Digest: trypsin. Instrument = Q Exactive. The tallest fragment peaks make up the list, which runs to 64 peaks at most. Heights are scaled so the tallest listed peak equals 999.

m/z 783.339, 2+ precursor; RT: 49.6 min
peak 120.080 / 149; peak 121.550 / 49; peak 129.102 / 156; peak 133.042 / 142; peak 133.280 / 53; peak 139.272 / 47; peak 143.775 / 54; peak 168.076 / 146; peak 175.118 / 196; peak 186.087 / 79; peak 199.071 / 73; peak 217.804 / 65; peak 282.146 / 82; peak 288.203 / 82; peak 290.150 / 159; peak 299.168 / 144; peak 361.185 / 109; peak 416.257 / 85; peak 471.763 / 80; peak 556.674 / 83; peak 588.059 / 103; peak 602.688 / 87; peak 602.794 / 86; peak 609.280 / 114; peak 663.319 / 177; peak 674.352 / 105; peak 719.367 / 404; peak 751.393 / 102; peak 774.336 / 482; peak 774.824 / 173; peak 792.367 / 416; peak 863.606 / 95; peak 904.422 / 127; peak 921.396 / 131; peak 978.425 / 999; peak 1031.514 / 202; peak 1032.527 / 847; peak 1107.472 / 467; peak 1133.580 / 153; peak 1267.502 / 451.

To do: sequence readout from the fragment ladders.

Neutral mass 1564.663 Da (precursor m/z 783.339, 2+).

y ladder, starting at 19.018 for water plus a proton, read from the C-terminus:
y1 175.118: +156.100 = R
y2 288.203: +113.085 = L/I
y3 416.257: +128.054 = Q
y5 663.319: +247.062 = a mass that would fit C(+57.02) + S
y6 792.367: +129.048 = E
y7 921.396: +129.029 = E
y8 978.425: +57.029 = G
y9 1107.472: +129.047 = E
y10 1267.502: +160.030 = C(+57.02)
Mass difference, last y ion to MH+: 298.17 = a gap (residues unknown)

b series (read from the N-terminus; start 1.007, a proton):
b2 186.087: +185.080 = a mass that would fit A + N, or G + Q
b3 299.168: +113.081 = L/I

Result: [185.080 Da]LC(+57.02)EGEE[247.062 Da]QLR, incomplete where a mass is shown. Read L as L or I.

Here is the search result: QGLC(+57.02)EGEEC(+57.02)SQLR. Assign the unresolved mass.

QG accounts for the 185.080 gap (calc. 185.080).
C(+57.02)S accounts for the 247.062 gap (calc. 247.063).
Calculated mass 1564.661 Da; observed 1564.663 Da.

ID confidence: secure
Peak labels: 133.04 = immonium C(cam), 168.08 = b2-H2O, 175.12 = y1, 186.09 = b2, 282.15 = b3-NH3, 288.20 = y2, 299.17 = b3, 416.26 = y3, 663.32 = y5, 774.34 = precursor-H2O 2+, 774.82 = precursor-NH3 2+, 792.37 = y6, 921.40 = y7, 978.43 = y8, 1107.47 = y9, 1267.50 = y10